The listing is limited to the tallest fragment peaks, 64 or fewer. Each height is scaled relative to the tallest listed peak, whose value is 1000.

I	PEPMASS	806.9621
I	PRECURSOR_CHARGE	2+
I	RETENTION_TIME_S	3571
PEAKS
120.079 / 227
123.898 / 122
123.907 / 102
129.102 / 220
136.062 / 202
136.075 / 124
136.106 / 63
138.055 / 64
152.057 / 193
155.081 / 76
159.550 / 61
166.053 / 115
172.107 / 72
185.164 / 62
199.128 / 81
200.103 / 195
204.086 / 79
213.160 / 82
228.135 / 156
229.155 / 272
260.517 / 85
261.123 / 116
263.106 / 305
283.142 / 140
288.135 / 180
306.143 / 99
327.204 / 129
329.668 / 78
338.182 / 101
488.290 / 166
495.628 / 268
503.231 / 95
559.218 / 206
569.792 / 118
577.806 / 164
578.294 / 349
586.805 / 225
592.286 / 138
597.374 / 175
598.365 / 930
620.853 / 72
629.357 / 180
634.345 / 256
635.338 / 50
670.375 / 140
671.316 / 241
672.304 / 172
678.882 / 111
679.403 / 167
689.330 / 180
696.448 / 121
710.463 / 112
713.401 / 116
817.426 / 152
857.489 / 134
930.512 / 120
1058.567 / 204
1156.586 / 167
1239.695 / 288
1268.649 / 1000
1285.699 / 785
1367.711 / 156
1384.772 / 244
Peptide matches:
1. QATQM[+15.9949]LKLQNLVIP (99%)
Mods: oxidation on M5
Molecular formula: C71H125N19O21S
Theoretical neutral mass: 1611.9018 Da
Mass error: +4.9 ppm
Intensity explained: 37%
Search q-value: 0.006
Protein's organism: Homo sapiens
Precursor neutral mass: 1611.910 Da
Residues the ladder does not order: Q1-A2, T3-L6, I13-P14
Explained peaks: 1285.70 [b11], 578.29 [b10-NH3^2], 229.16 [y2], 634.35 [b11-H2O^2], 1384.77 [b12], 671.32 [b6-H2O], 586.81 [b10^2], 559.22 [b5-NH3], 1058.57 [b9], 200.10 [b2], 689.33 [b6], 672.30 [b6-NH3], 577.81 [b10-H2O^2], 228.14 [NL internal], 817.43 [b7], 283.14 [b3-H2O], 327.20 [NLV internal], 930.51 [b8], 213.16 [LV internal], 172.11 [a2], 185.16 [LV-CO internal]

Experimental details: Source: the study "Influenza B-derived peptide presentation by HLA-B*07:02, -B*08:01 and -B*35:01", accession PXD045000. Sample source (organism): Homo sapiens. Cryomilled cell lysis, HLA-I immunoaffinity purification with W6/32, acid elution, RP-HPLC fractionation pooled into 9 pools, iRT peptides spiked; DDA LC-MS/MS on Q Exactive Plus. Experimental condition: strain: C1R.B*35:01; material: B-lymphoblastoid cells; genotype: transfected with HLA-B*35:01; treatment: uninfected; extract: HLA class I peptides immunopurified with W6/32 antibody; fraction: pool 7. The samples were not digested with a protease.